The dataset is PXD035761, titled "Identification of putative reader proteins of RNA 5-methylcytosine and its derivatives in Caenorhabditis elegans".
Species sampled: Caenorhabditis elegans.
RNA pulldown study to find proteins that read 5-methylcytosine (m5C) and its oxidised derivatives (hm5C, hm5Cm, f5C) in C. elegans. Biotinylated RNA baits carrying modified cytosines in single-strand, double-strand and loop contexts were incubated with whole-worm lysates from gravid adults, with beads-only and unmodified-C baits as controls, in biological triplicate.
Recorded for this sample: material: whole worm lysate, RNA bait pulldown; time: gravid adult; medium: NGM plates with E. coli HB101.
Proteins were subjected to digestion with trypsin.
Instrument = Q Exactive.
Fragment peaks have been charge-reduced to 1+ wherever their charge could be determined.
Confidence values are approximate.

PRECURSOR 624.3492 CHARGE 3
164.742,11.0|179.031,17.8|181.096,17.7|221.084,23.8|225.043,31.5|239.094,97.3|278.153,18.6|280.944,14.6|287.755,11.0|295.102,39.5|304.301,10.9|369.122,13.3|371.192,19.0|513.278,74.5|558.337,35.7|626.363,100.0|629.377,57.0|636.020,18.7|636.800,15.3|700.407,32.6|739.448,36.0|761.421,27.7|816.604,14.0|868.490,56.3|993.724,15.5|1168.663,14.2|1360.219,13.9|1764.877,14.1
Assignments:
278.153 → y2 +MK
761.421 → y6
513.278 → b4
626.363 → b5 +L
739.448 → b6 +L
868.490 → b7 +E
371.192 → internal EIQ
Peptide call: REVQLLELEIQEIMK [probable, 90%]
Molecular formula: C82H143N21O26S; Monoisotopic mass: 1870.0234 Da; Precursor mass error: +1.3 ppm; Intensity explained: 39%; Taxon: Caenorhabditis elegans; Precursor neutral mass: 1870.026 Da; Residues whose order the peaks leave open: R1-Q4, L8-E9, I10-I13, M14-K15